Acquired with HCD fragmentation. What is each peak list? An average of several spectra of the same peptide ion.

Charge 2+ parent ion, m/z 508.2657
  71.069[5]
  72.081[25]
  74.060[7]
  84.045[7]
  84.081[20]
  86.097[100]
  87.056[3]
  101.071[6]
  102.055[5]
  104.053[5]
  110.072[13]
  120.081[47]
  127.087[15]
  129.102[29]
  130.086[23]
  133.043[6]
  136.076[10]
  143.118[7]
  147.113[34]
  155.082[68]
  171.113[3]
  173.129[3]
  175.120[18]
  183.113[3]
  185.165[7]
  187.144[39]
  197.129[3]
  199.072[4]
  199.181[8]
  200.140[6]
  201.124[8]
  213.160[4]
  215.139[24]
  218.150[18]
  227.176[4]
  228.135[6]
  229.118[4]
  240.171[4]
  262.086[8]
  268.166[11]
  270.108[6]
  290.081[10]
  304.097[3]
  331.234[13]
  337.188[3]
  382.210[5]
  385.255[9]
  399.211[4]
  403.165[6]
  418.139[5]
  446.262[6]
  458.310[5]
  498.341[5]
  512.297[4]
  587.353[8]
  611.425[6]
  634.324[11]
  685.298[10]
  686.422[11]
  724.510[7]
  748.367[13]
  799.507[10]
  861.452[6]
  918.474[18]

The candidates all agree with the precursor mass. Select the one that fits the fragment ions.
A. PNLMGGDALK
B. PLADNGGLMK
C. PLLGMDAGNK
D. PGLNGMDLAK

D, namely PGLNGMDLAK. Per candidate, the matched b and y ions number 5 for A, 2 for B, 3 for C and 12 for D.

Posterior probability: 99%
Fragment annotation:
mz,ion
84.081,immonium K-17
86.097,immonium L/I
87.056,immonium N
104.053,immonium M
127.087,a(2)
129.102,y(1)-18
130.086,y(1)-17
143.118,internal GL-28
147.113,y(1)
155.082,b(2)
171.113,internal GL
200.140,y(2)-18
201.124,y(2)-17
218.150,y(2)
228.135,internal LN
229.118,internal DL
240.171,a(3)
268.166,b(3)
304.097,internal GMD
331.234,y(3)
382.210,b(4)
418.139,internal NGMD
446.262,y(4)
634.324,y(6)
685.298,b(7)
748.367,y(7)
861.452,y(8)
918.474,y(9)